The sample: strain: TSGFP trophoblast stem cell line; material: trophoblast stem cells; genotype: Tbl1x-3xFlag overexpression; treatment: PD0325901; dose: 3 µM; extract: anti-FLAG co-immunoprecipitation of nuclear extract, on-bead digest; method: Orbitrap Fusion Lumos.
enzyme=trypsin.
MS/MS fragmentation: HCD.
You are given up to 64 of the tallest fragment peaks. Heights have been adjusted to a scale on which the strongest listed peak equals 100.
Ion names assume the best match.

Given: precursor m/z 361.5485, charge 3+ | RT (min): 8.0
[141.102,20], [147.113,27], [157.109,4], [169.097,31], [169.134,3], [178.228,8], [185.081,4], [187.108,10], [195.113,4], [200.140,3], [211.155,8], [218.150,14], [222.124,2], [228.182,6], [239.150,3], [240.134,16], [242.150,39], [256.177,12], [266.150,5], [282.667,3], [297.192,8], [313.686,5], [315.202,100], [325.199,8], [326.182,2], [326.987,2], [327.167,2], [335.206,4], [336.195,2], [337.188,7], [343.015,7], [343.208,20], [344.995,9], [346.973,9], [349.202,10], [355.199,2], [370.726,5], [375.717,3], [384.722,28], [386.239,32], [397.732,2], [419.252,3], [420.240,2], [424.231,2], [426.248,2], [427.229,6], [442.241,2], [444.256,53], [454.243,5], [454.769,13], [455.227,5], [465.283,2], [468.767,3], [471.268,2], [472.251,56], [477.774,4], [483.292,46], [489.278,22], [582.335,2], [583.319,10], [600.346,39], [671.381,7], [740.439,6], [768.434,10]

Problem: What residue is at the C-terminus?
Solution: Lysine, written K.

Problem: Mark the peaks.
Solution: 141.102 (internal PA-CO) | 147.113 (y1) | 169.097 (internal PA) | 187.108 (internal VS) | 200.140 (y2-H2O) | 218.150 (y2) | 228.182 (a2) | 239.150 (b2-NH3) | 240.134 (internal APA) | 242.150 (y5(2+)) | 256.177 (b2) | 266.150 (internal PAP) | 297.192 (y3-H2O) | 315.202 (y3) | 325.199 (b3-H2O) | 326.182 (b3-NH3) | 337.188 (internal PAPA) | 343.208 (b3) | 349.202 (b6(2+)) | 355.199 (internal EKP) | 375.717 (b7-H2O(2+)) | 384.722 (b7(2+)) | 386.239 (y4) | 444.256 (a4) | 454.243 (b4-H2O) | 455.227 (b4-NH3) | 468.767 (b9(2+)) | 472.251 (b4) | 483.292 (y5) | 582.335 (b5-H2O) | 583.319 (b5-NH3) | 600.346 (b5) | 740.439 (a7) | 768.434 (b7)

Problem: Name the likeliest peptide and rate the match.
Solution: RVSEKPAPAK
Estimated confidence: 0.99

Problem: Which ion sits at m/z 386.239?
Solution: The peak at m/z 386.239 is assigned to y4, which represents the last 4 residues (APAK), charge 1+.

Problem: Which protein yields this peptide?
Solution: DNA topoisomerase 2-alpha (Top2a, Q01320), residues 1446 to 1455.

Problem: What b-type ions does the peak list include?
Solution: b2, b3, b4, b5, b6, b7 and b9.